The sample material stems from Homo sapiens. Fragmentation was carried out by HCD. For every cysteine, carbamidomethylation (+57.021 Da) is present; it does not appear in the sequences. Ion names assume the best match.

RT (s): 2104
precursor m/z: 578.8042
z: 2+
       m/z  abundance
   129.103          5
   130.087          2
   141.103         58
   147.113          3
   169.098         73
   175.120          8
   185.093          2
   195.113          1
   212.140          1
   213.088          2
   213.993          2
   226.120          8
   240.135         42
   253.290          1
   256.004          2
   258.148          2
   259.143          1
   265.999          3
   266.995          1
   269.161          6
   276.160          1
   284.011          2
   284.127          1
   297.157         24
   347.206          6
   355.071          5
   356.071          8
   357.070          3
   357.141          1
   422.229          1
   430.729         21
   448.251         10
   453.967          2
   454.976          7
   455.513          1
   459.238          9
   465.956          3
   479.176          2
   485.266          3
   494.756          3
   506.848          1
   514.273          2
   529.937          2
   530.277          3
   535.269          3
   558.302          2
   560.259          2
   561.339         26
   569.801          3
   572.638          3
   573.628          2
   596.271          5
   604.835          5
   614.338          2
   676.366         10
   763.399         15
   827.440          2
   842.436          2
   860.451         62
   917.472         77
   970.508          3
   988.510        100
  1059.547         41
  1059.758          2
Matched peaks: 175.12: y1 +R, 347.21: y3 +AT, 448.25: y4 +T, 561.34: y5 +L, 676.37: y6 +D, 763.40: y7 +S, 860.45: y8 +P, 430.73: y8²⁺, 917.47: y9 +G, 459.24: y9²⁺, 988.51: y10 +A, 494.76: y10²⁺, 1059.55: y11 +A, 530.28: y11²⁺, 169.10: b2 +PA, 240.14: b3 +A, 297.16: b4 +G, 596.27: b7 +PSD, 259.14: y2-NH3, 842.44: y8-H2O, 970.51: y10-H2O, 141.10: a2, 212.14: a3, 269.16: a4, 569.80: parent-H2O²⁺, 185.09: internal PS, 226.12: internal AGP, 357.14: internal GPSD
Possible sequences:
1. PAAGPSDLTATR (confidence 99%)
Formula: C48H81N15O18; Bonds covered: 10 of 11; Measured neutral mass: 1155.594 Da